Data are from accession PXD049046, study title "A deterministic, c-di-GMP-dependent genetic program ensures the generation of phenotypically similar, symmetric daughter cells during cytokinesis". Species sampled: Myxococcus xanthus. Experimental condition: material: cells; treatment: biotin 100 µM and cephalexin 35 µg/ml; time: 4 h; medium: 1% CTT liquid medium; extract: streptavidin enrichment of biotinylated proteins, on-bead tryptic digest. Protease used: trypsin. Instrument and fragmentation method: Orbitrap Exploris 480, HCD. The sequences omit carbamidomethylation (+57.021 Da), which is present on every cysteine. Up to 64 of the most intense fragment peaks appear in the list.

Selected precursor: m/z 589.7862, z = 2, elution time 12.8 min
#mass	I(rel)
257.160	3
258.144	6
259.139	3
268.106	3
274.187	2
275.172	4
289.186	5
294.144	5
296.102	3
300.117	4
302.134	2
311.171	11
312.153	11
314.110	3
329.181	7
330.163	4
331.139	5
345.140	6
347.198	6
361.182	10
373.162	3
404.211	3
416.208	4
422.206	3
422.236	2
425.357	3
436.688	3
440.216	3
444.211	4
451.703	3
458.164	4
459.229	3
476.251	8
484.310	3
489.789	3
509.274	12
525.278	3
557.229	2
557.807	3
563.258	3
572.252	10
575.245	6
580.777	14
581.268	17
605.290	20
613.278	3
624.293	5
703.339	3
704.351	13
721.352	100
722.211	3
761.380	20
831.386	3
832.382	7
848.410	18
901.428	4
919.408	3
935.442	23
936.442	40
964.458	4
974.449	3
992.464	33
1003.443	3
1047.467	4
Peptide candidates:
1. ELSQPDSFQK 99%
PTMs: none
Molecular formula: C51H79N13O19
Calculated mass: 1177.5615 Da
Mass error: -3.1 ppm
Peak assignments: 275.17: y2; 422.24: y3; 509.27: y4; 624.29: y5; 721.35: y6; 361.18: y6²⁺; 936.44: y8; 330.16: b3; 257.16: y2-H2O; 258.14: y2-NH3; 703.34: y6-H2O; 831.39: y7-H2O; 832.38: y7-NH3; 416.21: y7-H2O²⁺; 919.41: y8-NH3; 312.15: b3-H2O; 440.22: b4-H2O; 580.78: parent-H2O²⁺; 581.27: parent-NH3²⁺; 300.12: int PDS; 311.17: int LSQ-H2O; 329.18: int LSQ; 575.25: int PDSFQ